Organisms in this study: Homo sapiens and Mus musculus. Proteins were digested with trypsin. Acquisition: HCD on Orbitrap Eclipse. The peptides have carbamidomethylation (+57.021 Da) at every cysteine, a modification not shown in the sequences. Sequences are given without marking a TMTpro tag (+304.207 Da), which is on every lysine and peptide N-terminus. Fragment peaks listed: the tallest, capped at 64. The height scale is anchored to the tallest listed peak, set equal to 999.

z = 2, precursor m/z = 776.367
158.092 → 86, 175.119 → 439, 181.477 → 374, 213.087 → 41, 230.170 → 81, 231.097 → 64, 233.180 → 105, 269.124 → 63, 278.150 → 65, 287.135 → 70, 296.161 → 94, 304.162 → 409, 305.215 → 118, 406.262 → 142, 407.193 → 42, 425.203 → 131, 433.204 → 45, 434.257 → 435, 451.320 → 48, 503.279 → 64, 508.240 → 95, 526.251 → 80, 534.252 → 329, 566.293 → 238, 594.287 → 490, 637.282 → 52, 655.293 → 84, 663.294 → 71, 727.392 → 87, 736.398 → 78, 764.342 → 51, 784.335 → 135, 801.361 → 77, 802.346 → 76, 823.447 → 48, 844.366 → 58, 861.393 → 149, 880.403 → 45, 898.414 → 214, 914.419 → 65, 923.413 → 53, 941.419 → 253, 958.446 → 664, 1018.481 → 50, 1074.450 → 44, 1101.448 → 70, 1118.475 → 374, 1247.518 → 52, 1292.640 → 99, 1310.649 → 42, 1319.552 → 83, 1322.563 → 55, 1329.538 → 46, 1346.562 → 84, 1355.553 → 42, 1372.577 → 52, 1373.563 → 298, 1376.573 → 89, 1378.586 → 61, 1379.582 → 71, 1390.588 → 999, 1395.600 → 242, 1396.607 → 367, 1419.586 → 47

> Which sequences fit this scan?
ECPPTETEER (almost certain, 99%)

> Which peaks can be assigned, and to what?
y1 (175.119), y2 (304.162), y3 (433.204), y4 (534.252), y5 (663.294), y6 (764.342), y7 (861.393), y8 (958.446), y9 (1118.475), b1 (434.257), b2 (594.287), b6 (1018.481), y1-NH3 (158.092), y2-NH3 (287.135), y7-NH3 (844.366), y8-NH3 (941.419), y9-NH3 (1101.448), a1 (406.262), a2 (566.293), TE-H2O internal (213.087), TE internal (231.097), PPT-H2O internal (278.150), PPT internal (296.161), PPTE internal (425.203), PPTET internal (526.251), PPTETE internal (655.293), whole tag (305.215)

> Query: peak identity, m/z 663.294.
You are looking at y5 at m/z 663.294, which corresponds to the last 5 residues (ETEER), charge 1+.

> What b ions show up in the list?
b1, b2 and b6.

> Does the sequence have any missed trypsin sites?
None present.

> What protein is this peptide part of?
Malonyl-CoA decarboxylase, mitochondrial (Mlycd, Q99J39, Mus musculus), residues 270 to 279.